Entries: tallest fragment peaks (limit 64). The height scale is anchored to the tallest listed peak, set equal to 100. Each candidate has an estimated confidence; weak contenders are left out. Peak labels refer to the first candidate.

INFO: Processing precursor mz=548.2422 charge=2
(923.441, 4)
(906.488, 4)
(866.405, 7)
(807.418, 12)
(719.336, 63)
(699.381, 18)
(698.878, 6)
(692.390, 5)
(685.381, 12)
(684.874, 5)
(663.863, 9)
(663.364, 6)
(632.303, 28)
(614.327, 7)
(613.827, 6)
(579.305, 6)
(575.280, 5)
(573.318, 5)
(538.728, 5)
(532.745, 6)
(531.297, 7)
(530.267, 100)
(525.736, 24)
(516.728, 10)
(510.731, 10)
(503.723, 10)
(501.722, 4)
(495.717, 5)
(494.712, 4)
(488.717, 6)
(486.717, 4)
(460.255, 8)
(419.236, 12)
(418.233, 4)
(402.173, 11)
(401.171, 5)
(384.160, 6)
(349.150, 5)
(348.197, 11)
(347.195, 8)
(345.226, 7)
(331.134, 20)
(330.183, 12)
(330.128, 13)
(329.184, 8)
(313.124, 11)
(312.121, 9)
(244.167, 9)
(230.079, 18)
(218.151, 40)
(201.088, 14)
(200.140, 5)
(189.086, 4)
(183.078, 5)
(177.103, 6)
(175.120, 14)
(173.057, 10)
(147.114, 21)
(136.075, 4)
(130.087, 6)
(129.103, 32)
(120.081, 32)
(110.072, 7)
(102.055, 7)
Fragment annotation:
120.081 imm F
173.057 b2
175.120 y1
230.079 b3
345.226 y3
349.150 int. GGFS
401.171 int. DDVA
460.255 y4
575.280 y5
632.303 y6
719.336 y7
866.405 y8
Hits: {"DGGFSGDDVAR": 0.99}
Mods: none
Elemental formula: C44H66N14O19
Monoisotopic mass: 1094.4629 Da
Mass error: +6.4 ppm
Intensity explained: 26%
From protein: Octaprenyl-diphosphate synthase (ispB, Q726C0)
Taxon: Nitratidesulfovibrio vulgaris
Neutral mass: 1094.470 Da

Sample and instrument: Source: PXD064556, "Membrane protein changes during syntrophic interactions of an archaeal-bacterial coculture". The study covers Nitratidesulfovibrio vulgaris str. Hildenborough and Methanococcus maripaludis S2. Conditions of this sample: material: whole cells; medium: CCMA medium, anaerobic, 37 °C; time: stationary phase. Enzyme: trypsin. Precursors were fragmented using HCD; instrument: Orbitrap Exploris 480.